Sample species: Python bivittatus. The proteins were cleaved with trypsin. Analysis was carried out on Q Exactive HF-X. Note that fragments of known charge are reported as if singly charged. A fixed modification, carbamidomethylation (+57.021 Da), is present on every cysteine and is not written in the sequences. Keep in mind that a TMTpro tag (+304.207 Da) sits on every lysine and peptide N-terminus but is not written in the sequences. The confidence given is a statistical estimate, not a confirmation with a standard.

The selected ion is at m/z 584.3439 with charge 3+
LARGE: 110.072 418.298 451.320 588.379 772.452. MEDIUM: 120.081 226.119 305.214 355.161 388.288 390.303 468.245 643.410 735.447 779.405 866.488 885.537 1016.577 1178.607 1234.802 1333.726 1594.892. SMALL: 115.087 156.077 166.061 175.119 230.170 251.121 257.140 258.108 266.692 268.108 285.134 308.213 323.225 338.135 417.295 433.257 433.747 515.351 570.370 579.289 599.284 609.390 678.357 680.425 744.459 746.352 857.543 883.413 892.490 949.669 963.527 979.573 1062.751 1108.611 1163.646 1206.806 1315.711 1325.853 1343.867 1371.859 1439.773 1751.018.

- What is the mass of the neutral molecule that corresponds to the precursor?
  That works out to 1750.010 Da: (m/z − 1.00728) × 3.

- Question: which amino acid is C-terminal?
  The residue is lysine (K).

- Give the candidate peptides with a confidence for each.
  IPQELMFHK (99%)

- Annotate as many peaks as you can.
  y1 at 451.320 | y2 at 588.379 | y3 at 735.447 | y4 at 866.488 | y4 2+ at 433.747 | y5 at 979.573 | y6 at 1108.611 | y8 at 1333.726 | b1 at 418.298 | b2 at 515.351 | b3 at 643.410 | b4 at 772.452 | b5 at 885.537 | b6 at 1016.577 | b7 at 1163.646 | y2-H2O at 570.370 | y8-H2O at 1315.711 | a1 at 390.303 | a4 at 744.459 | a5 at 857.543 | precursor at 1751.018 | int(PQ) at 226.119 | int(FH-CO) at 257.140 | int(QE) at 258.108 | int(FH) at 285.134 | int(PQE) at 355.161 | int(PQEL) at 468.245 | int(PQELM) at 599.284 | int(PQELMF) at 746.352 | immonium H at 110.072 | immonium F at 120.081 | cleaved tag at 305.214